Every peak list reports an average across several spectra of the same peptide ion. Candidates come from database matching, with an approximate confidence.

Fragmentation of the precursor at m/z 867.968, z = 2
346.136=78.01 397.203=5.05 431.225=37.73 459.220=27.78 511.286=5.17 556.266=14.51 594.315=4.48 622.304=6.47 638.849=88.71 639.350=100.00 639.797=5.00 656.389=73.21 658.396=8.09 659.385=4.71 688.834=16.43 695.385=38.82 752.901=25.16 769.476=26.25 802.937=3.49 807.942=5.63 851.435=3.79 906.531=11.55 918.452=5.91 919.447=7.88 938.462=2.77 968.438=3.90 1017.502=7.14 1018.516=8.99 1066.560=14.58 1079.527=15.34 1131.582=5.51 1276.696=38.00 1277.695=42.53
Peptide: MVDIPLC[+57.0215]HIPEAVIK
Reliability: 99%
PTMs: carbamidomethylation on C7; Formula: C78H131N19O21S2; Calculated monoisotopic mass: 1733.9208 Da; Explained intensity: 88%; Bonds covered: 9 of 14; Residues whose order the peaks leave open: M1-V2, P10-A12, V13-K15
Annotated peaks: 639.350 = y6-NH3 | 638.849 = y11++ | 346.136 = b3 | 656.389 = y6 | 1277.695 = y11 iso1 | 695.385 = y12++ | 1276.696 = y11 | 431.225 = a4 | 459.220 = b4 | 769.476 = y7 | 752.901 = y13++ | 688.834 = b12++ | 1079.527 = b9 | 1066.560 = y9 | 556.266 = b5 | 906.531 = y8 | 397.203 = internal-PEAV

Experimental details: The sample material stems from Zea mays. The experiment used CID for fragmentation.